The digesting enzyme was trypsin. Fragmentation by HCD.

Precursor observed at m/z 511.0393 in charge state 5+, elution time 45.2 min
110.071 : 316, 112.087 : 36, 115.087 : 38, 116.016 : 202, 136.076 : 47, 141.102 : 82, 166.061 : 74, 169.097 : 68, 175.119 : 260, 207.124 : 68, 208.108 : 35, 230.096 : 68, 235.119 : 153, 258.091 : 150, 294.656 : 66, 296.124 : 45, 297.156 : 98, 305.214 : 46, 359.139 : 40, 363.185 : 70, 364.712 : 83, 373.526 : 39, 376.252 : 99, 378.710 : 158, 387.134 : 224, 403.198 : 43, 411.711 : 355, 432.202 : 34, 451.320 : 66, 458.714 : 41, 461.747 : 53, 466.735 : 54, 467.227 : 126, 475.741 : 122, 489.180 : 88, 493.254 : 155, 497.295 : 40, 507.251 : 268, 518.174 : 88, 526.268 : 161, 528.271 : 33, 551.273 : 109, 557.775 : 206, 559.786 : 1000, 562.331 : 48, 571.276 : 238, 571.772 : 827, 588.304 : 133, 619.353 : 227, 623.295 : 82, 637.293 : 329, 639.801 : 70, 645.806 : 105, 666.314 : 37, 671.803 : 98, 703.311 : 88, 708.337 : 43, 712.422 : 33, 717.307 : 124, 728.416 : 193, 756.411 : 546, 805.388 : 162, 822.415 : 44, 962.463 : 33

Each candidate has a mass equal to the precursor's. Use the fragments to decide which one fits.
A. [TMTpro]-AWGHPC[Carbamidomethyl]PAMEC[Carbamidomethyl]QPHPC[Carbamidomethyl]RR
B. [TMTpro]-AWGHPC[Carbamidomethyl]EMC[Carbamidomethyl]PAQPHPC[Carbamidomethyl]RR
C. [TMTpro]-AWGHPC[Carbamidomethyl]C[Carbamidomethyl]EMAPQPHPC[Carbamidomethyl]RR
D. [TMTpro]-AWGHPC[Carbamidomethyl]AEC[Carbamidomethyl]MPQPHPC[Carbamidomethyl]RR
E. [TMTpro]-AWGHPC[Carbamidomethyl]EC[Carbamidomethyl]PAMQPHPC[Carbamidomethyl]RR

Option B.

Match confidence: 99%
Peaks accounted for: [(175.12, "y1"), (588.30, "y4"), (294.66, "y4 2+"), (363.19, "y5 2+"), (822.42, "y6"), (411.71, "y6 2+"), (475.74, "y7 2+"), (559.79, "y9 2+"), (373.53, "y9 3+"), (639.80, "y10 2+"), (376.25, "b1"), (562.33, "b2"), (619.35, "b3"), (756.41, "b4"), (378.71, "b4 2+"), (507.25, "b6 2+"), (571.77, "b7 2+"), (637.29, "b8 2+"), (717.31, "b9 2+"), (571.28, "y4-NH3"), (708.34, "y5-NH3"), (805.39, "y6-NH3"), (403.20, "y6-NH3 2+"), (467.23, "y7-NH3 2+"), (551.27, "y9-NH3 2+"), (728.42, "a4"), (141.10, "internal-PA-CO"), (169.10, "internal-PA"), (207.12, "internal-HP-CO"), (230.10, "internal-PC[Carbamidomethyl]-CO"), (235.12, "internal-HP"), (258.09, "internal-PC[Carbamidomethyl]"), (297.16, "internal-PAQ"), (387.13, "internal-PC[Carbamidomethyl]E"), (518.17, "internal-PC[Carbamidomethyl]EM"), (110.07, "imm. H"), (112.09, "imm. R-NH3"), (305.21, "cleaved tag")]